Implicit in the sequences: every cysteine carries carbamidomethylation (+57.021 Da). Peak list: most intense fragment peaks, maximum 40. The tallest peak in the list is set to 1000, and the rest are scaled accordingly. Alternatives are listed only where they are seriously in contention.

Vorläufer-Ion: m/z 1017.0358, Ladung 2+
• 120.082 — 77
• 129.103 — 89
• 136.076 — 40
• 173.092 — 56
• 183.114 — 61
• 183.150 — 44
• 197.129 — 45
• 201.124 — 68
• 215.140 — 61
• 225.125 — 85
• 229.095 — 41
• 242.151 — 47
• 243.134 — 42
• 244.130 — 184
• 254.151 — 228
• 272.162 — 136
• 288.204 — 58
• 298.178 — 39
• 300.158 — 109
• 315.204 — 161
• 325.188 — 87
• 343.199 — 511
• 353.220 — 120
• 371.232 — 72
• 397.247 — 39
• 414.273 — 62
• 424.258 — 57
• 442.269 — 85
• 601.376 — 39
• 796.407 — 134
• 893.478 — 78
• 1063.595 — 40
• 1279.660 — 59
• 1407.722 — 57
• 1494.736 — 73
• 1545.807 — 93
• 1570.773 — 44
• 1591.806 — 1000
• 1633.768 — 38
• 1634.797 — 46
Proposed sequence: VTAAVPSGAS(+27.99)TGIYEALELR (leaning); alternatively VTAAVPSGAST(+27.99)GIYEALELR (doubtful)
The doubt is over which residue is modified.
Peak annotations, taking the likeliest candidate:
• 120.082 — 77 (?)
• 129.103 — 89 (?)
• 136.076 — 40 (Imm-Y)
• 173.092 — 56 (internal TA)
• 183.114 — 61 (b2-H2O)
• 183.150 — 44 (?)
• 197.129 — 45 (internal VP)
• 201.124 — 68 (b2)
• 215.140 — 61 (internal LE-CO)
• 225.125 — 85 (internal LE-H2O)
• 229.095 — 41 (?)
• 242.151 — 47 (internal AAV)
• 243.134 — 42 (internal LE)
• 244.130 — 184 (internal TAA)
• 254.151 — 228 (b3-H2O)
• 272.162 — 136 (b3)
• 288.204 — 58 (y2)
• 298.178 — 39 (?)
• 300.158 — 109 (?)
• 315.204 — 161 (a4)
• 325.188 — 87 (b4-H2O)
• 343.199 — 511 (b4)
• 353.220 — 120 (?)
• 371.232 — 72 (?)
• 397.247 — 39 (?)
• 414.273 — 62 (a5)
• 424.258 — 57 (b5-H2O)
• 442.269 — 85 (b5)
• 601.376 — 39 (y5)
• 796.407 — 134 (y15 2+)
• 893.478 — 78 (y7)
• 1063.595 — 40 (y9)
• 1279.660 — 59 (y11)
• 1407.722 — 57 (y13)
• 1494.736 — 73 (?)
• 1545.807 — 93 (?)
• 1570.773 — 44 (?)
• 1591.806 — 1000 (y15)
• 1633.768 — 38 (?)
• 1634.797 — 46 (?)

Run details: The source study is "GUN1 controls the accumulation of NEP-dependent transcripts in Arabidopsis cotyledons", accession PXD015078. Origin (species): Arabidopsis thaliana. Experimental condition: strain: Col-0; genotype: wild type; material: seedlings (cotyledons); treatment: none (no lincomycin); time: 6 days after sowing; extract: soluble protein fraction. Digestion enzyme: trypsin. MS/MS acquired on Q Exactive.